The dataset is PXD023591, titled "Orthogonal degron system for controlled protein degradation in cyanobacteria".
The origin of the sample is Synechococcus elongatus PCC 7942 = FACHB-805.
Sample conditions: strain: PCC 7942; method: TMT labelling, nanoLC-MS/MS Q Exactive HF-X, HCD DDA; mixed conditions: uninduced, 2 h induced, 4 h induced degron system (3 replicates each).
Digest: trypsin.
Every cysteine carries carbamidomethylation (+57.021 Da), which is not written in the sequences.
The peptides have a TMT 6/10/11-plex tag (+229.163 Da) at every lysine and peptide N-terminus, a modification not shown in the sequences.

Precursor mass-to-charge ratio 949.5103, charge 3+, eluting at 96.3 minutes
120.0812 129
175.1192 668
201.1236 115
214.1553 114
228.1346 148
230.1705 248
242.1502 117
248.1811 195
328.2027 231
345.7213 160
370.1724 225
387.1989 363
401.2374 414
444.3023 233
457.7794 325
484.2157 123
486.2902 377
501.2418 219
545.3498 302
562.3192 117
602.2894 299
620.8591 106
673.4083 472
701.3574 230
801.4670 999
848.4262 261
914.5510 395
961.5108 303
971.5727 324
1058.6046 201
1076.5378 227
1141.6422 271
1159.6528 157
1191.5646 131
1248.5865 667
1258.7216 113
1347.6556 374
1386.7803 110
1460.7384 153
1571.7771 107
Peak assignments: 175.1192 [y1 +R], 387.1989 [y3 +PD], 501.2418 [y4 +N], 602.2894 [y5 +T], 701.3574 [y6 +V], 848.4262 [y7 +F], 961.5108 [y8 +L], 1076.5378 [y9 +D], 1191.5646 [y10 +D], 1248.5865 [y11 +G], 1347.6556 [y12 +V], 1460.7384 [y13 +L], 444.3023 [b2 +TL], 545.3498 [b3 +T], 673.4083 [b4 +Q], 801.4670 [b5 +Q], 914.5510 [b6 +L], 971.5727 [b7 +G], 1058.6046 [b8 +S], 1159.6528 [b9 +T], 1258.7216 [b10 +V], 1386.7803 [b11 +Q], 370.1724 [y3-NH3], 484.2157 [y4-NH3], 1571.7771 [y14-NH3], 1141.6422 [b9-H2O], 201.1236 [int. TV], 214.1553 [int. QL-CO], 228.1346 [int. VQ], 242.1502 [int. QL], 120.0812 [immonium F], 230.1705 [cleaved tag]
Peptide: TLTQQLGSTVQLVGDDLFVTNPDR, confident, 99%
Mass error: +2.3 ppm; Share of listed intensity explained: 82%; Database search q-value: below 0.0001